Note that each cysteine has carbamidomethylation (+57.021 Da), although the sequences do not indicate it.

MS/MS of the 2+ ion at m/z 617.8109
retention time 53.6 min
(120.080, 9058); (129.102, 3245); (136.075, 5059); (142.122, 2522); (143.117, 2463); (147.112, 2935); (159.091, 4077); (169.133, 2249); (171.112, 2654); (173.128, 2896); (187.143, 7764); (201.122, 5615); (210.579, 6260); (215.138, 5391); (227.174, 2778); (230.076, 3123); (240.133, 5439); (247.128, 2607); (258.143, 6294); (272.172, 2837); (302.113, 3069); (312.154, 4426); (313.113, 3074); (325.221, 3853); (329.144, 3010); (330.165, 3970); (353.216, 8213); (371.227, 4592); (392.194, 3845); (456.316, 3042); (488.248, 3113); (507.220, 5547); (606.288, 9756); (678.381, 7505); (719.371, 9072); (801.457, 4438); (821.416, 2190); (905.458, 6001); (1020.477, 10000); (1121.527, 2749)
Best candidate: LTDWIVDNMK, 0.99
Modified residues: none
Calculated monoisotopic mass: 1233.6064 Da
Precursor mass error: +0.7 ppm
Intensity explained: 47%
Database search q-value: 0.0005
From protein: Reticulocalbin-3 (LOC116295890, A0A6P8HTJ0)
Observed mass: 1233.607 Da
Peak identities:
mz,ion
1020.477,y8
606.288,y5
719.371,y6
187.143,a2
905.458,y7
507.220,y4
215.138,b2
312.154,b3-H2O
159.091,imm W
330.165,b3
392.194,y3
129.102,y1-H2O
230.076,internal DN
302.113,internal DW
329.144,internal VDN
147.112,y1
1121.527,y9

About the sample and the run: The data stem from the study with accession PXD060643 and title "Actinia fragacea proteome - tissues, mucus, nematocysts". Sample origin: Actinia fragacea. Sample conditions: extract: SDT buffer protein extract, trypsin digest. Proteins were proteolysed with trypsin. Source instrument: Q Exactive HF.